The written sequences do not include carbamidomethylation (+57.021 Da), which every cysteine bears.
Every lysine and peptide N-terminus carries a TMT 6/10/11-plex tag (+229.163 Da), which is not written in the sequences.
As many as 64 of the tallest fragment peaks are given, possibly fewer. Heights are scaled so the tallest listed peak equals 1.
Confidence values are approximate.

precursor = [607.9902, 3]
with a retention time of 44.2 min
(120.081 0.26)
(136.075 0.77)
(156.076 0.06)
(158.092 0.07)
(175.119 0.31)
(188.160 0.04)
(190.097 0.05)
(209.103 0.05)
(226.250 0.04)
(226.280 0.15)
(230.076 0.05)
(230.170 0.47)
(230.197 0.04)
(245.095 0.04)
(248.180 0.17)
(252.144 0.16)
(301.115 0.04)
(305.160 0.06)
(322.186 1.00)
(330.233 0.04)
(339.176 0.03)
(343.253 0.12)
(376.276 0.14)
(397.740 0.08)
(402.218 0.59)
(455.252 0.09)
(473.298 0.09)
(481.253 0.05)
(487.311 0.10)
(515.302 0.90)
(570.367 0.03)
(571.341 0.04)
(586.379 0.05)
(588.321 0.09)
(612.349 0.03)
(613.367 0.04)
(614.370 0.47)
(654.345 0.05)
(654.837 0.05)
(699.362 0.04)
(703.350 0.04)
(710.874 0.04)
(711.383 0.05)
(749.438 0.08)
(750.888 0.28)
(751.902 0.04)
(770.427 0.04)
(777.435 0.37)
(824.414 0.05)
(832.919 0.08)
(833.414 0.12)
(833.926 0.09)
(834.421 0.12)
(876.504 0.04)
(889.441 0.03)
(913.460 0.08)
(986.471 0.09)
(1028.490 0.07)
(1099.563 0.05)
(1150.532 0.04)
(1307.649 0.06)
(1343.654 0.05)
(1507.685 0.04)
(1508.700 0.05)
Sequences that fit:
1. GDIPWDDKDFR [0.99]
Molecular formula: C77[13C]8H126N18[15N]2O24; Calculated monoisotopic mass: 1820.9463 Da; Precursor error: +1.4 ppm; Bond coverage: 7 of 10; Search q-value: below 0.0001; Order not shown by the fragments: G1-D2, W5-D6, K8-D9
Ion assignments:
(120.081 0.26) "Imm-F"
(136.075 0.77) "n/a"
(156.076 0.06) "n/a"
(158.092 0.07) "y(1)-17"
(175.119 0.31) "y(1)"
(188.160 0.04) "n/a"
(190.097 0.05) "n/a"
(209.103 0.05) "n/a"
(226.250 0.04) "n/a"
(226.280 0.15) "n/a"
(230.076 0.05) "n/a"
(230.170 0.47) "tag ion"
(230.197 0.04) "n/a"
(245.095 0.04) "n/a"
(248.180 0.17) "n/a"
(252.144 0.16) "n/a"
(301.115 0.04) "n/a"
(305.160 0.06) "y(2)-17"
(322.186 1.00) "y(2)"
(330.233 0.04) "n/a"
(339.176 0.03) "n/a"
(343.253 0.12) "n/a"
(376.276 0.14) "n/a"
(397.740 0.08) "y(4)(2+)"
(402.218 0.59) "b(2)"
(455.252 0.09) "y(5)(2+)"
(473.298 0.09) "n/a"
(481.253 0.05) "n/a"
(487.311 0.10) "a(3)"
(515.302 0.90) "b(3)"
(570.367 0.03) "n/a"
(571.341 0.04) "n/a"
(586.379 0.05) "n/a"
(588.321 0.09) "internal DDK"
(612.349 0.03) "b(4)"
(613.367 0.04) "n/a"
(614.370 0.47) "n/a"
(654.345 0.05) "n/a"
(654.837 0.05) "n/a"
(699.362 0.04) "n/a"
(703.350 0.04) "n/a"
(710.874 0.04) "y(9)(2+)"
(711.383 0.05) "n/a"
(749.438 0.08) "n/a"
(750.888 0.28) "b(9)(2+)"
(751.902 0.04) "n/a"
(770.427 0.04) "n/a"
(777.435 0.37) "n/a"
(824.414 0.05) "n/a"
(832.919 0.08) "n/a"
(833.414 0.12) "n/a"
(833.926 0.09) "n/a"
(834.421 0.12) "n/a"
(876.504 0.04) "n/a"
(889.441 0.03) "n/a"
(913.460 0.08) "b(6)"
(986.471 0.09) "internal PWDDKD"
(1028.490 0.07) "b(7)"
(1099.563 0.05) "n/a"
(1150.532 0.04) "n/a"
(1307.649 0.06) "y(8)"
(1343.654 0.05) "n/a"
(1507.685 0.04) "n/a"
(1508.700 0.05) "n/a"

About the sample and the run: Species of origin: Homo sapiens. The sample: strain: SaOS-2; material: osteosarcoma cells; tmt mix: MST4 overexpression and empty vector control, three replicates each. Proteins were digested with trypsin. Instrument: Orbitrap Fusion; fragmentation: HCD.